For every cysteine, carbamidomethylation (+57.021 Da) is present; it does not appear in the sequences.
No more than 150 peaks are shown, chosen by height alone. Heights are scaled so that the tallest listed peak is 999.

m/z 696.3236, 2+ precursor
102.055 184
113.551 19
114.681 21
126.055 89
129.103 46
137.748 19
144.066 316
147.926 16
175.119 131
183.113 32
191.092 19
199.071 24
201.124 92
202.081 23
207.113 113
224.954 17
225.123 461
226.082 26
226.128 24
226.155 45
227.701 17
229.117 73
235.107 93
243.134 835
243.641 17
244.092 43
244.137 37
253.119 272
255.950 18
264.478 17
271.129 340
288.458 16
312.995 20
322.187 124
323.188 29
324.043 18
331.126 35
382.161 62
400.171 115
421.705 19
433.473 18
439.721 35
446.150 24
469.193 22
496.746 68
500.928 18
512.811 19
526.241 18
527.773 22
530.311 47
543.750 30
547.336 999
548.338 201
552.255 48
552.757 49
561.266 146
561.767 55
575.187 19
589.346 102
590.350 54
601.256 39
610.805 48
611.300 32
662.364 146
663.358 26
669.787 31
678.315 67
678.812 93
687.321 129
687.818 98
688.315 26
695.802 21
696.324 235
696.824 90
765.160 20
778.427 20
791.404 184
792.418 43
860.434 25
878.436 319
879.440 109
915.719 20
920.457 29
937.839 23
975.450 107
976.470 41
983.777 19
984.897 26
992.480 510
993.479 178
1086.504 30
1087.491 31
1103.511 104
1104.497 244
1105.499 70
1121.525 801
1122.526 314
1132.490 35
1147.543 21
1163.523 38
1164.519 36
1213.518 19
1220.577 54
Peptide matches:
1. [+42.0106]-EVENSEDPKFR	confident
PTMs: acetylation on the N-terminus; Formula: C59H90N16O23; Mass error: -2.7 ppm; Explained intensity: 79%; Species: Homo sapiens; Neutral mass: 1390.633 Da; Order not fixed by the main ion series: P8-K9
Peak labels:
| m/z | ion |
|---|---|
| 175.119 | y1 |
| 322.187 | y2 |
| 547.336 | y4 |
| 662.364 | y5 |
| 791.404 | y6 |
| 878.436 | y7 |
| 439.721 | y7(2+) |
| 992.480 | y8 |
| 496.746 | y8(2+) |
| 1121.525 | y9 |
| 561.266 | y9(2+) |
| 1220.577 | y10 |
| 610.805 | y10(2+) |
| 271.129 | b2 |
| 400.171 | b3 |
| 530.311 | y4-17 |
| 860.434 | y7-18 |
| 975.450 | y8-17 |
| 1103.511 | y9-18 |
| 1104.497 | y9-17 |
| 552.255 | y9-18(2+) |
| 552.757 | y9-17(2+) |
| 253.119 | b2-18 |
| 382.161 | b3-18 |
| 144.066 | a1 |
| 243.134 | a2 |
| 687.321 | precursor-18(2+) |
| 696.324 | precursor(2+) |
| 201.124 | VE-28 internal |
| 202.081 | NS internal |
| 226.082 | EN-18 internal |
| 226.155 | PK internal |
| 229.117 | VE internal |
| 244.092 | EN internal |
| 331.126 | ENS internal |
| 446.150 | NSED internal |
| 102.055 | immonium E |
| 244.137 | a2 13C |
| 323.188 | y2 13C |
| 548.338 | y4 13C |
| 561.767 | y9(2+) 13C |
| 687.818 | precursor-18(2+) 13C |
| 688.315 | precursor-18(2+) 13C2 |
| 696.824 | precursor(2+) 13C |
| 879.440 | y7 13C |
| 993.479 | y8 13C |
| 1105.499 | y9-17 13C |
| 1122.526 | y9 13C |

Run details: The sample originates from Homo sapiens. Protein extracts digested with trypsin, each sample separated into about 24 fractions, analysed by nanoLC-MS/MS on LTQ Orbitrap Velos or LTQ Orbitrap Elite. Digestion protease: trypsin. Fragment ions were generated by HCD.